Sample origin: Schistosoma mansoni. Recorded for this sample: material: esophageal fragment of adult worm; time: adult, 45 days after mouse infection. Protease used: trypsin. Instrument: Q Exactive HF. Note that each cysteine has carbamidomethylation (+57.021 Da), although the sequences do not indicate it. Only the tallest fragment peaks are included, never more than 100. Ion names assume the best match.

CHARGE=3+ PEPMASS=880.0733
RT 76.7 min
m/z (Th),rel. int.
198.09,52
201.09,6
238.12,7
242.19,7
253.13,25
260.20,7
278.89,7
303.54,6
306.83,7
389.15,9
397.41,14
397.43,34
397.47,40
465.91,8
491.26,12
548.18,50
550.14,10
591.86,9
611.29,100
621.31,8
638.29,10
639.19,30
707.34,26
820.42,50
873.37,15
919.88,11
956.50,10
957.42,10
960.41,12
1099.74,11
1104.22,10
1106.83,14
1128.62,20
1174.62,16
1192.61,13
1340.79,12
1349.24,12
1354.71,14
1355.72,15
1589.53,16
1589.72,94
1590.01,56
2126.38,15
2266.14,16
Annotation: 201.09 is b2; 242.19 is y2-H2O; 260.20 is y2; 491.26 is y4; 707.34 is y6; 820.42 is y7; 873.37 is b9; 960.41 is b10; 1174.62 is y11-H2O; 1192.61 is y11
Candidate: AEAGDWGSVSSPACAASTLLSEACIK (90%)
Mods: only the fixed ones | Chemical formula: C110H176N30O41S2 | Precursor mass error: -2.7 ppm | Backbone bonds with an ion: 8 of 25 | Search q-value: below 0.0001 | Protein match: Putative importin 7 (A0A3Q0KM42) | Residues: 371-396 | Measured neutral mass: 2637.198 Da